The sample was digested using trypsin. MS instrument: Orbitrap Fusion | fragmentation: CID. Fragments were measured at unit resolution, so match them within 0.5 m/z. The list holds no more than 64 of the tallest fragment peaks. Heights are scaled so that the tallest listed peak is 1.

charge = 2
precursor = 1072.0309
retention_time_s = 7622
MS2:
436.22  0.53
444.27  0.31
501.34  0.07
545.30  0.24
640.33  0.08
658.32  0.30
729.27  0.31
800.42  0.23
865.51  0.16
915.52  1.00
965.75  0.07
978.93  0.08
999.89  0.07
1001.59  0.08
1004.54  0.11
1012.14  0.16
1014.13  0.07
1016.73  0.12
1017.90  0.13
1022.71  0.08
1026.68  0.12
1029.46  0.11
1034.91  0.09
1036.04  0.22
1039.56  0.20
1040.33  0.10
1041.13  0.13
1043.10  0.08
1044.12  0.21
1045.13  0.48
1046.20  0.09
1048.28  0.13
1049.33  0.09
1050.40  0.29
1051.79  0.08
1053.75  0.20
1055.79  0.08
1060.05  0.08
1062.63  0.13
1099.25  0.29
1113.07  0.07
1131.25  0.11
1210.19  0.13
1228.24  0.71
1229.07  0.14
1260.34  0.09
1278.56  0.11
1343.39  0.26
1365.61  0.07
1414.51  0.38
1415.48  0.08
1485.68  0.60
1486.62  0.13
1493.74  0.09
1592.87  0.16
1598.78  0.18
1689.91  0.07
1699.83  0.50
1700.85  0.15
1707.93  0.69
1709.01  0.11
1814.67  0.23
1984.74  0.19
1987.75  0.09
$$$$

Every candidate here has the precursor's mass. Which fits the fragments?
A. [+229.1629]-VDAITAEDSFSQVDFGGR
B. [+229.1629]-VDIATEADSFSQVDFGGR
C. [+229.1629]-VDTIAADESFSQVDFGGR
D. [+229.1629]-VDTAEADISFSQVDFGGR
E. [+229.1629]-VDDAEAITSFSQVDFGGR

C, [+229.1629]-VDTIAADESFSQVDFGGR. Ion types: b and y; matched: 18 for A, 16 for B, 24 for C, 16 for D and 14 for E.

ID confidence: high, 99%
Peak assignments: 436.22 is y4, 444.27 is b2, 545.30 is b3, 640.33 is b4-H2O, 658.32 is b4, 729.27 is b5, 800.42 is b6, 865.51 is y8, 915.52 is b7, 1026.68 is b8-H2O, 1099.25 is y10, 1228.24 is y11, 1229.07 is y11+i, 1278.56 is b10, 1343.39 is y12, 1365.61 is b11, 1414.51 is y13, 1415.48 is y13+i, 1485.68 is y14, 1486.62 is y14+i, 1493.74 is b12, 1592.87 is b13, 1598.78 is y15, 1689.91 is b14-H2O, 1699.83 is y16, 1700.85 is y16+i, 1707.93 is b14, 1709.01 is b14+i, 1814.67 is y17